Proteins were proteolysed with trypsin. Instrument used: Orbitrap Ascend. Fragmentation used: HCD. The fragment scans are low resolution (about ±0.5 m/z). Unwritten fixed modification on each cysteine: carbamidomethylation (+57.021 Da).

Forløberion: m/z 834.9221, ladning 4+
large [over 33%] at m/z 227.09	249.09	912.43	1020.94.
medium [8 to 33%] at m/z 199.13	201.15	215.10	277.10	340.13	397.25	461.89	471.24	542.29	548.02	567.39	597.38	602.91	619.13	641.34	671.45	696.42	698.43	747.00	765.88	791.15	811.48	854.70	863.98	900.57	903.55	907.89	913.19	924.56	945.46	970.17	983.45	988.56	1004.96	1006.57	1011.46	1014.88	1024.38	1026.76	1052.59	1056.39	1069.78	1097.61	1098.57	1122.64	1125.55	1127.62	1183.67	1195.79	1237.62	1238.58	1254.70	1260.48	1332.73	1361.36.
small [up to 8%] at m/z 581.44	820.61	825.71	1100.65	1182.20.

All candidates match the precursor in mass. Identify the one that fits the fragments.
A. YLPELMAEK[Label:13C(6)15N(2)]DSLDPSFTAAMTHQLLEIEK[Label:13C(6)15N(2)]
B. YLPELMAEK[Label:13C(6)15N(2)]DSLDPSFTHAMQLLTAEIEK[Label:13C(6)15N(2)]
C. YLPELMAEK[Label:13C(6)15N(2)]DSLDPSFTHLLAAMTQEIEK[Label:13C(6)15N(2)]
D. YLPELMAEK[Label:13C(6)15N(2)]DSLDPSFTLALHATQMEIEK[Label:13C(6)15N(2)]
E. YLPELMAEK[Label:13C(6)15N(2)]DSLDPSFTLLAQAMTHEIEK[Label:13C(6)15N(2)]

Which one? B, YLPELMAEK[Label:13C(6)15N(2)]DSLDPSFTHAMQLLTAEIEK[Label:13C(6)15N(2)]. Count the b and y ions that match: 22 for A, 27 for B, 22 for C, 21 for D and 21 for E.

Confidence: 0.99
Peak identities: y3++ = 199.13, a2+ = 249.09, b2+ = 277.10, y3+ = 397.25, b9++ = 542.29, y5+ = 597.38, y12++ = 696.42, y6+ = 698.43, y7+ = 811.48, y14++ = 820.61, y15++ = 863.98, y16++ = 912.43, y8+ = 924.56, y17++ = 970.17, y27+++ = 1020.94, y18++ = 1026.76, y9+ = 1052.59, y20++ = 1127.62, y10+ = 1183.67, y21++ = 1195.79, y11-NH3+ = 1237.62, y11-NH3+ 13C = 1238.58, y11+ = 1254.70, y22++ = 1260.48, y24++ = 1361.36